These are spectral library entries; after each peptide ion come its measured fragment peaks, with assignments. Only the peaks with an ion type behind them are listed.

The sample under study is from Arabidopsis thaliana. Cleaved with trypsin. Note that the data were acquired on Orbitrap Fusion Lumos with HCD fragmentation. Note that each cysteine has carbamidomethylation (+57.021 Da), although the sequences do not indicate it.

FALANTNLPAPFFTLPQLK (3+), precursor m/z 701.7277
'485.31': 10000 "y4"
'846.51': 7251 "y7"
'1090.63': 4958 "y9"
'217.13': 4526 "internal PF-CO"
'545.82': 3818 "y9++"
'699.44': 3794 "y6"
'993.58': 3625 "y8"
'245.13': 3386 "internal PF"
'845.46': 2825 "b8"
'226.12': 2522 "internal PQ"
'1258.72': 2272 "y11"
'598.39': 1876 "y5"
'219.11': 1848 "b2"
'732.37': 1749 "b7"
'187.14': 1504 "internal TL-CO"
'1013.55': 1445 "b10"
'215.14': 1383 "internal TL"
'169.10': 1370 "internal PA"
'392.20': 1249 "internal PFF"
'216.10': 1239 "internal NT"
'332.20': 1221 "b3"
'339.20': 1052 "internal LPQ"
'191.12': 963 "a2"
'714.36': 925 "b7-H2O"
'1161.67': 895 "y10"
'260.20': 809 "y2"
'443.22': 790 "internal NTNL"
'211.14': 728 "internal LP"
'197.13': 682 "internal TL-H2O"
Estimated confidence: 0.99

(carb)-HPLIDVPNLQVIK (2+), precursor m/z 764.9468
'811.50': 10000 "y7"
'153.08': 8095 "a1"
'181.07': 7154 "b1"
'1348.82': 6719 "y12"
'129.10': 5610 "y1-H2O"
'1025.59': 5430 "y9"
'147.11': 4422 "y1"
'1138.68': 4289 "y10"
'439.25': 3110 "internal PLID"
'453.25': 3043 "internal PNLQ"
'910.57': 3017 "y8"
'552.31': 2742 "internal PNLQV"
'674.92': 2086 "y12++"
'911.47': 2080 "b8-H2O"
'260.20': 1938 "y2"
'1251.76': 1867 "y11"
'130.09': 1742 "y1-NH3"
'756.43': 1564 "parent-NH3++"
'325.19': 1333 "internal PNL"
Estimated confidence: 0.90